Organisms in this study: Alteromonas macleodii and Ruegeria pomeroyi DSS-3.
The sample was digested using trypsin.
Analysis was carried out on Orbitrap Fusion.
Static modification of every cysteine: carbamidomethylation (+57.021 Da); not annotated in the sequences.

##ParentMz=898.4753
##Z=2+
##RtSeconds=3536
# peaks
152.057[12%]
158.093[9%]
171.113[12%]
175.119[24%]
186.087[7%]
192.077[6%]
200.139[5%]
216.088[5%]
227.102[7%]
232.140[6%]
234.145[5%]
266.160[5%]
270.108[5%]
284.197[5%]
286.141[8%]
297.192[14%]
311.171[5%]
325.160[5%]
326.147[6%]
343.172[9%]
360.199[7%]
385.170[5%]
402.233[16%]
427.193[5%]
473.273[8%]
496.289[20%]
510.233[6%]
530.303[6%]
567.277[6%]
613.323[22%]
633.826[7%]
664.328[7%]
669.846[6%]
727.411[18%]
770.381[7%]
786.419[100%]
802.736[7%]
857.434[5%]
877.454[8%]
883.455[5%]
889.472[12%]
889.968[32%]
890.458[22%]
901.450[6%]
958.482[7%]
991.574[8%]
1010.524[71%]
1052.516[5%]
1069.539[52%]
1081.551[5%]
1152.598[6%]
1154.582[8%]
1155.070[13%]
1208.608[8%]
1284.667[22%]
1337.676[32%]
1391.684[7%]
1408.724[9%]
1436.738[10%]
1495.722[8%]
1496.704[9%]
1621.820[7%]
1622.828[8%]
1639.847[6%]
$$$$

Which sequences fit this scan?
{"VAISAERPADAANAVQGR": "99%"}

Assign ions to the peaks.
{"y1-NH3": 158.093, "b2": 171.113, "y1": 175.119, "int. AN": 186.087, "y2": 232.140, "b3": 284.197, "y3-NH3": 343.172, "y3": 360.199, "y5": 530.303, "y12 2+": 613.323, "b13 2+": 633.826, "b7": 727.411, "y8": 786.419, "prec-H2O 2+": 889.472, "prec-NH3 2+": 889.968, "y9": 901.450, "b10": 1010.524, "y11-NH3": 1052.516, "y11": 1069.539, "b12": 1152.598, "y12-NH3": 1208.608, "b14": 1337.676, "b15": 1436.738, "y15-NH3": 1495.722, "b17": 1621.820, "b17 M+1": 1622.828}
Probably co-isolated: GDLPPPEAATPETAKEQTAPSEAPAKS, charge 3, m/z 897.44; its peaks: y2 234.145, b3 286.141, y4 402.233, y5 473.273, y9 857.434, y10 958.482